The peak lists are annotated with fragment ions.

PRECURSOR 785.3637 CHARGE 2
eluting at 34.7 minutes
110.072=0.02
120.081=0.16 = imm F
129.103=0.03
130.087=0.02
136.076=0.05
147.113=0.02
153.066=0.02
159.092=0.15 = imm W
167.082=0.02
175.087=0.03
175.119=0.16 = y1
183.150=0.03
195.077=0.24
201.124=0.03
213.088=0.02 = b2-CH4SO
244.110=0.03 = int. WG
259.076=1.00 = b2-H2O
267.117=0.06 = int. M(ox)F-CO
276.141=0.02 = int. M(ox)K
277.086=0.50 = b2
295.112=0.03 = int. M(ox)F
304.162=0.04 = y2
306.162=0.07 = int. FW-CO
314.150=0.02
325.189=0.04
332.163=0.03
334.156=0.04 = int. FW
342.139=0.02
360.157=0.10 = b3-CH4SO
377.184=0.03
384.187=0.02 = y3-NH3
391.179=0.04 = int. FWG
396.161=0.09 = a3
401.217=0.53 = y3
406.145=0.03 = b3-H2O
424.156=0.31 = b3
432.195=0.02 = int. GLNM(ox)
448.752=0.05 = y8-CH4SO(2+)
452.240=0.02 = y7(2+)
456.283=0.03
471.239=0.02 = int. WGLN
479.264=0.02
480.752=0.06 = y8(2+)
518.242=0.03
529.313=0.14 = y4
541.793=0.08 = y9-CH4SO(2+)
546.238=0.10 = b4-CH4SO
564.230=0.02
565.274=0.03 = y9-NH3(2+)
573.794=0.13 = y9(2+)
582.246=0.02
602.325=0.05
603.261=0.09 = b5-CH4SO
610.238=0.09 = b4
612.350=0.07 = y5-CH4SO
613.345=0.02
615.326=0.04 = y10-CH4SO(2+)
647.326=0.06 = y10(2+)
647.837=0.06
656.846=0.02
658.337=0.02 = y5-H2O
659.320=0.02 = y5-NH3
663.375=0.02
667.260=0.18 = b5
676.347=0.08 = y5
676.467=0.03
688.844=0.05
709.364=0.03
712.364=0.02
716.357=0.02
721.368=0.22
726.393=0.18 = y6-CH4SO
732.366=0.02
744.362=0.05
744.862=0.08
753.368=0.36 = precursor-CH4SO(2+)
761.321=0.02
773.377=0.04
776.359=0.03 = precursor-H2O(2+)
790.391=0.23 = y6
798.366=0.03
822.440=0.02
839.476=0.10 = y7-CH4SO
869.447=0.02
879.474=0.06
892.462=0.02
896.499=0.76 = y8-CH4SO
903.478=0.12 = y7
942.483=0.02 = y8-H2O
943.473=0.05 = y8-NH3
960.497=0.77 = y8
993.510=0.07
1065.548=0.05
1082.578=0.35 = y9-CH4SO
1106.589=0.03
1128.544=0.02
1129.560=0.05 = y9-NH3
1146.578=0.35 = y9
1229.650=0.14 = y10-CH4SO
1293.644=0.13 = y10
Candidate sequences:
- (ac)-SM(ox)FWGLNM(ox)KPER (99%)
Modified residues: acetylation on the N-terminus, oxidation on M2 and oxidation on M8; Chemical formula: C69H104N18O20S2; Monoisotopic mass: 1568.7116 Da; Mass error: +0.8 ppm; Share of listed intensity explained: 82%; From protein: 39 kDa FK506-binding nuclear protein (Fkbp39, P54397); Protein positions: 2-13; Organism: Drosophila melanogaster; Order not shown by the fragments: S1-M2

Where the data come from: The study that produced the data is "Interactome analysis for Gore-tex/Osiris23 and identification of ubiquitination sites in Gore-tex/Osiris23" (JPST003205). Material from Drosophila melanogaster was analysed. Conditions of this sample: strain: Schneider 2 (S2) cells; material: cultured cells; medium: Sf-900II serum-free medium. Protease: trypsin.